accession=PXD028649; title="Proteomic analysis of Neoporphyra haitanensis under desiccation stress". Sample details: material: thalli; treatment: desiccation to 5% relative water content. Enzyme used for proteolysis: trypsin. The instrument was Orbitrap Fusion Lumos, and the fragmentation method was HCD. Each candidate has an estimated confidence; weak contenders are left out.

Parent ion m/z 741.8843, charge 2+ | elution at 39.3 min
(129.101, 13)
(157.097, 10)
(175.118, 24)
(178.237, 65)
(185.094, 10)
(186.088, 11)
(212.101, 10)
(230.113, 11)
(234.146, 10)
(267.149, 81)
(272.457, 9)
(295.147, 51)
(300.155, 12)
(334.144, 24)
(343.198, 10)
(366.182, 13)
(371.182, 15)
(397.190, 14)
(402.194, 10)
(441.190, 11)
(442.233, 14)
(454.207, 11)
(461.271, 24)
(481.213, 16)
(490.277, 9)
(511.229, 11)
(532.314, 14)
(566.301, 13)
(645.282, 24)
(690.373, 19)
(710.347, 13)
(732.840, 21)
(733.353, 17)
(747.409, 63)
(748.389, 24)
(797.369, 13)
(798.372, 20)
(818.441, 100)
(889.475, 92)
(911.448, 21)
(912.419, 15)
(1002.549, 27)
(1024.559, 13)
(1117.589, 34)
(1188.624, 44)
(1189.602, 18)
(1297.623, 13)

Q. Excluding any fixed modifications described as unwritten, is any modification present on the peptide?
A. No, none to report.

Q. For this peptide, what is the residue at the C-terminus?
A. K, lysine.

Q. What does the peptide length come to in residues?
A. The peptide is 16 residues long.

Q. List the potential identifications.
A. FFADLAAGGTAGGISK - almost certain, 99%

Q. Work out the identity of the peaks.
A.
y2	234.146
y5	461.271
y6	532.314
y8	690.373
y9	747.409
y10	818.441
y11	889.475
y12	1002.549
y13	1117.589
y14	1188.624
b2	295.147
b3	366.182
b4	481.213
y1-H2O	129.101
a2	267.149
int AGG	186.088
int GTA	230.113
int ADL	300.155
int FAD	334.144

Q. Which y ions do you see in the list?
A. y2, y5, y6, y8, y9, y10, y11, y12, y13 and y14.